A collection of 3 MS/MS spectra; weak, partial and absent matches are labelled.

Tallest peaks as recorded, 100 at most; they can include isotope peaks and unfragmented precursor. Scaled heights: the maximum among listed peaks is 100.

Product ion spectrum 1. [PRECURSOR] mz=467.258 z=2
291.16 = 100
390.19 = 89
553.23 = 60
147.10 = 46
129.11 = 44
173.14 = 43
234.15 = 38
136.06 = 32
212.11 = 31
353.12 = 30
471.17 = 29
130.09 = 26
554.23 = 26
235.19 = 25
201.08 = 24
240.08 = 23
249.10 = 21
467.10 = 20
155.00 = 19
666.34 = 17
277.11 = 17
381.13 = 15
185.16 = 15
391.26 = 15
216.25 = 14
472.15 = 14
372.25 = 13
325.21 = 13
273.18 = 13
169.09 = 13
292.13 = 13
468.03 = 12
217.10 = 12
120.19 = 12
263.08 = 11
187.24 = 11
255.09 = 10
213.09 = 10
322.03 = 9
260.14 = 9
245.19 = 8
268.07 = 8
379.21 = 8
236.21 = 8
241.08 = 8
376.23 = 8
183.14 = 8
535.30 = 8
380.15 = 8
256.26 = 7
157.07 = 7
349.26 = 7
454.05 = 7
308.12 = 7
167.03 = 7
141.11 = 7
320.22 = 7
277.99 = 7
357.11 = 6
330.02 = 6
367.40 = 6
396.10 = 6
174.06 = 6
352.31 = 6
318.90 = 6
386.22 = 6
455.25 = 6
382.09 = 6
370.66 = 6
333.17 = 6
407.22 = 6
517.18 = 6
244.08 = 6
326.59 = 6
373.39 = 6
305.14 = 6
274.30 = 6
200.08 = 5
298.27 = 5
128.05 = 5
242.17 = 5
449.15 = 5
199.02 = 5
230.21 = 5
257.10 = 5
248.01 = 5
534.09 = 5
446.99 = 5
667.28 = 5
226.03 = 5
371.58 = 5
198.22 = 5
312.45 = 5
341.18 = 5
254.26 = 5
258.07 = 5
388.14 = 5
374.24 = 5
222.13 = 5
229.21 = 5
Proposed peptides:
1) [Dehydrated]-EGVLYVGSK [high]
Share of listed intensity explained: 41%
Labelled peaks: [(129.11, "y1-18"), (136.06, "immonium Y"), (141.11, "a2"), (147.10, "y1"), (169.09, "b2"), (234.15, "y2"), (240.08, "a3"), (268.07, "b3"), (277.11, "y5(2+)"), (291.16, "y3"), (381.13, "b4"), (390.19, "y4"), (391.26, "y4 isotope"), (535.30, "y5-18"), (553.23, "y5"), (554.23, "y5 isotope"), (666.34, "y6"), (667.28, "y6 isotope")]

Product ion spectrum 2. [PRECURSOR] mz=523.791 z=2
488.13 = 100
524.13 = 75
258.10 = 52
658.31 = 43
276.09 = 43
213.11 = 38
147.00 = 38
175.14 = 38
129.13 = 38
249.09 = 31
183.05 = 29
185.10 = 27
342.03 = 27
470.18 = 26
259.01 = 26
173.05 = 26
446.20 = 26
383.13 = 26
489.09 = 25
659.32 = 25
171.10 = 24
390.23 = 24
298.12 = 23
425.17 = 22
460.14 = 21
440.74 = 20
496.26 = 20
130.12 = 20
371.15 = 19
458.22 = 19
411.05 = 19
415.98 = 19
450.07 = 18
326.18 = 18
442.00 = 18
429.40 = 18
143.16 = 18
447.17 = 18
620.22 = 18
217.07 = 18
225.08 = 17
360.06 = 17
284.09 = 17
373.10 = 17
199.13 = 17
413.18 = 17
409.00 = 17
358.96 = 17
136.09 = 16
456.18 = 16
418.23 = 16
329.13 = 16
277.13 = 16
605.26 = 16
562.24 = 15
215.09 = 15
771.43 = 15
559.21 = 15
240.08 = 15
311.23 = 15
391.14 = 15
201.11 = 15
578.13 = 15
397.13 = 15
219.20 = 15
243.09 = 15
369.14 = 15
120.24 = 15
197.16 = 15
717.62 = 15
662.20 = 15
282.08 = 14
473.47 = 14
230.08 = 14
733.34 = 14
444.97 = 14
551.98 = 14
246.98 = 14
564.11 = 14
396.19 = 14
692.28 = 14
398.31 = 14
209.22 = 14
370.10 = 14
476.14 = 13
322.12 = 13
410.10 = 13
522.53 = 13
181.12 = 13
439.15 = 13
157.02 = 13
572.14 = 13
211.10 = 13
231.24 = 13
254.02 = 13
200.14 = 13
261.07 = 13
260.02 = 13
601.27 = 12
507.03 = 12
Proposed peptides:
1) [Acetyl]-KSTEK[Acetyl]LEK [low]
2) [Acetyl]-K[Acetyl]STEKLEK [very low]
3) K[Acetyl]STEK[Acetyl]LEK [very low]
The site of the modification is ambiguous.
Protein's organism: Rattus norvegicus
Labelled peaks for the first candidate: [(129.13, "y1-18"), (143.16, "a1"), (147.00, "y1"), (171.10, "b1"), (230.08, "a2"), (240.08, "b2-18"), (258.10, "b2"), (276.09, "y2"), (470.18, "b4-18"), (488.13, "b4"), (489.09, "b4 isotope"), (559.21, "y4"), (658.31, "b5"), (659.32, "b5 isotope")]

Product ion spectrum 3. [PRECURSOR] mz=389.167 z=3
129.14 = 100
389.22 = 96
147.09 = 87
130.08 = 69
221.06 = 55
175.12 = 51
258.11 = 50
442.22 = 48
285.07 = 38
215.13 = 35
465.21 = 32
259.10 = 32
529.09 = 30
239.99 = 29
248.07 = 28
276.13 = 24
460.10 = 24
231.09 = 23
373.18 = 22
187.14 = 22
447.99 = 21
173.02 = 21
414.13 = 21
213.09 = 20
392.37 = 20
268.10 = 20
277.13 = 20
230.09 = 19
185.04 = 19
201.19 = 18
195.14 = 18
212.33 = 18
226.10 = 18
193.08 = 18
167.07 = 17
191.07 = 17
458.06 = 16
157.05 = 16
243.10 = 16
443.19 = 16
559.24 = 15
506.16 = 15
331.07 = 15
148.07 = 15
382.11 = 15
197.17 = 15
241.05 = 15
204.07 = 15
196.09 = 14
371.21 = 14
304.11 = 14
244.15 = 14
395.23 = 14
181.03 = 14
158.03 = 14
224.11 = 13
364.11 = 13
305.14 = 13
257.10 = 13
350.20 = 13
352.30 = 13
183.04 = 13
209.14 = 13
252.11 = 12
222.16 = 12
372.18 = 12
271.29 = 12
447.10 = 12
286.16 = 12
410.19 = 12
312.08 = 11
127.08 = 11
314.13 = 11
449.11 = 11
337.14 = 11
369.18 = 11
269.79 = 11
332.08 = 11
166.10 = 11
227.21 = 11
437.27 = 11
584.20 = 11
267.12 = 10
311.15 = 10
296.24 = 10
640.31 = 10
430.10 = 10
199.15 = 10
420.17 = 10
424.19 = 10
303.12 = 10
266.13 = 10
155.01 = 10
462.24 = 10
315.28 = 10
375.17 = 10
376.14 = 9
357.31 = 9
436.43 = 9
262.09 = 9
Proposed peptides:
1) M[Oxidation]HEDIEM[Oxidation]TK [high]
Share of listed intensity explained: 17%; Protein's organism: Rattus norvegicus
Labelled peaks: [(129.14, "y1-18"), (147.09, "y1"), (248.07, "y2"), (257.10, "a2"), (285.07, "b2"), (395.23, "y3"), (414.13, "b3"), (529.09, "b4")]

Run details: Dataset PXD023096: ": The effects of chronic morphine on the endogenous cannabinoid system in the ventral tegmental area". The sample analysed here came from Rattus norvegicus. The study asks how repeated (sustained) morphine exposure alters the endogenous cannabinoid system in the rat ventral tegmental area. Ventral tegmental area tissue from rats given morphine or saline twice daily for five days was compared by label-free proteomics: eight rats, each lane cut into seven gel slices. These spectra were measured on Orbitrap Fusion Lumos. Fragment masses are of low resolution, good to about 0.5 m/z.